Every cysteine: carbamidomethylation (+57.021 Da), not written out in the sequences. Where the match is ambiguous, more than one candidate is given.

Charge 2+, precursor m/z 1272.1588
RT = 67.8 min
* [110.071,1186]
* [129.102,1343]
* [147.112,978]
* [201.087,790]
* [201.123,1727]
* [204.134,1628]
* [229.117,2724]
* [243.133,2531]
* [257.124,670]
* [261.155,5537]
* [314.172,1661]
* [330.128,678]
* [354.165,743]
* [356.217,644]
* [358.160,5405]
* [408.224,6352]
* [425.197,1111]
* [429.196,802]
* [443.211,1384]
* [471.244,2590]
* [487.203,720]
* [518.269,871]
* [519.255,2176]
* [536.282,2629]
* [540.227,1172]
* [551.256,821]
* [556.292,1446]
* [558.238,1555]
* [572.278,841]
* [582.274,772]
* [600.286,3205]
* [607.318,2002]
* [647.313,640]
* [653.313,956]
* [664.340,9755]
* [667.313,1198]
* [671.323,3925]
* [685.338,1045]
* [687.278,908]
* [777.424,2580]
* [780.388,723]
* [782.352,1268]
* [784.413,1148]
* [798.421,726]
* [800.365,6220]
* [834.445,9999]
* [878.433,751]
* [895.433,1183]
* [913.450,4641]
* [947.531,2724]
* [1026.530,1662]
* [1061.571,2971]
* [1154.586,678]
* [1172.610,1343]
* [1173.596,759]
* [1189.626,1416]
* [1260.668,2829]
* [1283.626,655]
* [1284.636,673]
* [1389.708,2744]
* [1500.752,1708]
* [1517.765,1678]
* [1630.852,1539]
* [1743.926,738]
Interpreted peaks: 147.112 -> y1 +K | 204.134 -> y2 +G | 261.155 -> y3 +G | 408.224 -> y4 +F | 536.282 -> y5 +Q | 607.318 -> y6 +A | 664.340 -> y7 +G | 777.424 -> y8 +L | 834.445 -> y9 +G | 947.531 -> y10 +L | 1061.571 -> y11 +N | 1189.626 -> y12 +Q | 1260.668 -> y13 +A | 1389.708 -> y14 +E | 1517.765 -> y15 +Q | 1630.852 -> y16 +L | 1743.926 -> y17 +L | 229.117 -> b2 +DL | 358.160 -> b3 +E | 471.244 -> b4 +L | 600.286 -> b5 +E | 671.323 -> b6 +A | 800.365 -> b7 +E | 913.450 -> b8 +L | 1026.530 -> b9 +L | 1154.586 -> b10 +Q | 1283.626 -> b11 +E | 129.102 -> y1-H2O | 519.255 -> y5-NH3 | 647.313 -> y7-NH3 | 1172.610 -> y12-NH3 | 1500.752 -> y15-NH3 | 582.274 -> b5-H2O | 653.313 -> b6-H2O | 782.352 -> b7-H2O | 895.433 -> b8-H2O | 201.123 -> a2 | 201.087 -> int(EA) | 243.133 -> int(LE) | 257.124 -> int(GAQ) | 314.172 -> int(LEA) | 330.128 -> int(EAE) | 356.217 -> int(LEL) | 443.211 -> int(ELEA) | 1284.636 -> b11 M+1
Assignment: DLELEAELLQEAQNLGLGAQFGGK, probability 0.99
Mods: none
Molecular formula: C111H179N29O39
Explained intensity: 86%
Measured neutral mass: 2542.303 Da

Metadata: Proteins were subjected to digestion with trypsin. Instrument: Q Exactive, HCD.